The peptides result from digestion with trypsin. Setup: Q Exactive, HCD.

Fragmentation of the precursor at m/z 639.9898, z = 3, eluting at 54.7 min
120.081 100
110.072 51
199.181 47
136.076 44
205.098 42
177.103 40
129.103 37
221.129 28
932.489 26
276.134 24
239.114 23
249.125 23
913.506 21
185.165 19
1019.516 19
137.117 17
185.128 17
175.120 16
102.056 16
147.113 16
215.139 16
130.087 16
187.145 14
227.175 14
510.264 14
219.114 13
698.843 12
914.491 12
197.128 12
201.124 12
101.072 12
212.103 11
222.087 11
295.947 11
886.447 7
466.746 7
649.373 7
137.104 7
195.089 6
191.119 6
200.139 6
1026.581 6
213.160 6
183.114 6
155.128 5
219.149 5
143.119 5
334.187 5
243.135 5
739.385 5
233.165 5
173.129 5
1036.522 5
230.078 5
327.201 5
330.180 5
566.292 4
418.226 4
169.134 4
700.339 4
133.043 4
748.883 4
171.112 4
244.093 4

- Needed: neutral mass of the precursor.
  The calculation (m/z − 1.00728) × 3 returns 1916.948 Da.

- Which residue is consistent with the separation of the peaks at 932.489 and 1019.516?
  It works out to 87.027, which fits serine (S) (residue mass 87.032).

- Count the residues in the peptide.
  Peptide length = 18 residues.

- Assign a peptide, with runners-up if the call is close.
  GFAFVTFESPADAK[Label:13C(6)15N(2)]DAAR[Label:13C(6)15N(4)] - 0.99

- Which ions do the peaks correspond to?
  185.128 is y1 | 327.201 is y3 | 649.373 is y6 | 418.226 is y8^2 | 932.489 is y9 | 466.746 is y9^2 | 1019.516 is y10 | 510.264 is y10^2 | 698.843 is y13^2 | 205.098 is b2 | 276.134 is b3 | 914.491 is y9-H2O | 739.385 is y14-H2O^2 | 177.103 is a2 | 102.056 is imm. E | 120.081 is imm. F

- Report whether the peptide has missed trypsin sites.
  None.

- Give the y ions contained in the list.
  y1, y3, y6, y8, y9, y10 and y13.